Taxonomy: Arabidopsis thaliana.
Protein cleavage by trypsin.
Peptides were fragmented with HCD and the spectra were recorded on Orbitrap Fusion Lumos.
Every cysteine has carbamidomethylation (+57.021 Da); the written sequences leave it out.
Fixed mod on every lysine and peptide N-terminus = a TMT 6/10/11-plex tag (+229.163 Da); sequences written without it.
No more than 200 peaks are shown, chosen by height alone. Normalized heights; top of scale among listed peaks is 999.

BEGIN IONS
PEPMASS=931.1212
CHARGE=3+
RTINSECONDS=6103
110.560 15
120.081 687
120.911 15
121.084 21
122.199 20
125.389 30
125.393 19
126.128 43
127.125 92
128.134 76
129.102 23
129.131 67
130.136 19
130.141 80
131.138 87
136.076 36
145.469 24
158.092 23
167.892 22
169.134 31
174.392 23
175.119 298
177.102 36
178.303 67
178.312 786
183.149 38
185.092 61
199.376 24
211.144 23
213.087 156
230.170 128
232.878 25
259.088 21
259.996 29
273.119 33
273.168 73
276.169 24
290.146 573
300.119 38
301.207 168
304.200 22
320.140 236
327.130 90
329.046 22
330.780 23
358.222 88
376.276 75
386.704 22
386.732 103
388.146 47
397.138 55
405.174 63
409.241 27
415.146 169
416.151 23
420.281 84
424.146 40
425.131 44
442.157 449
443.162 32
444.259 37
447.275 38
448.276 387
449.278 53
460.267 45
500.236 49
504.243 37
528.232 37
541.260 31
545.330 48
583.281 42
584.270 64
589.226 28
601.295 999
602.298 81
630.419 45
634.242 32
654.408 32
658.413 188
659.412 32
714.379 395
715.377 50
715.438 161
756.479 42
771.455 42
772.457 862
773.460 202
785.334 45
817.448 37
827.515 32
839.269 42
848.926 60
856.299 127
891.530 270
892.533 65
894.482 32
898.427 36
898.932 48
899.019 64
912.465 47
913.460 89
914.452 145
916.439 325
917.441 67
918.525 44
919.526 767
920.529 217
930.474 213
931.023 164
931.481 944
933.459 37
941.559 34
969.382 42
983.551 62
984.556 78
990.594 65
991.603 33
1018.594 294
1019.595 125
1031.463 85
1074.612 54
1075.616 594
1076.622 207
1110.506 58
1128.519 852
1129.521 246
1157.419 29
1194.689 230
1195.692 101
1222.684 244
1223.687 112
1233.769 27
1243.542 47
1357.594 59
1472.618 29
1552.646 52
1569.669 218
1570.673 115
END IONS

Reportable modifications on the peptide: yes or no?
No modification to report.

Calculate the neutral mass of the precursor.
2790.342 Da, obtained as 3 × (m/z − 1.00728).

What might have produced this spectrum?
AFPLGGFVGFPDNDPDSDIPVDDR (secure)

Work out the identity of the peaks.
120.081 immonium F, 121.084 immonium F isotope, 126.128 reporter, 127.125 reporter, 128.134 reporter, 129.131 reporter, 130.136 reporter, 130.141 reporter, 131.138 reporter, 158.092 y1-NH3, 175.119 y1, 183.149 PL-CO internal, 185.092 PD-CO internal, 211.144 PL internal, 213.087 PD internal, 230.170 cleaved tag, 273.119 y2-NH3, 290.146 y2, 300.119 PDS internal, 301.207 b1, 327.130 PDN internal, 388.146 y3-NH3, 405.174 y3, 415.146 DPDS internal, 416.151 DPDS internal isotope, 420.281 a2, 442.157 PDND internal, 443.162 PDND internal isotope, 448.276 b2, 449.278 b2 isotope, 504.243 y4, 528.232 PDSDI internal, 545.330 b3, 583.281 y5-H2O, 584.270 y5-NH3, 601.295 y5, 602.298 y5 isotope, 630.419 a4, 658.413 b4, 659.412 b4 isotope, 714.379 y6, 715.377 y6 isotope, 715.438 b5, 772.457 b6, 773.460 b6 isotope, 785.334 y14^2+, 891.530 a7, 892.533 a7 isotope, 898.427 y8-H2O, 916.439 y8, 917.441 y8 isotope, 919.526 b7, 920.529 b7 isotope, 990.594 a8, 991.603 a8 isotope, 1018.594 b8, 1019.595 b8 isotope, 1031.463 y9, 1075.616 b9, 1076.622 b9 isotope, 1110.506 y10-H2O, 1128.519 y10, 1129.521 y10 isotope, 1194.689 a10, 1195.692 a10 isotope, 1222.684 b10, 1223.687 b10 isotope, 1243.542 y11, 1357.594 y12, 1472.618 y13, 1552.646 y14-NH3, 1569.669 y14, 1570.673 y14 isotope

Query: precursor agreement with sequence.
Referenced to the computed m/z of 931.1186, the error is +2.8 ppm.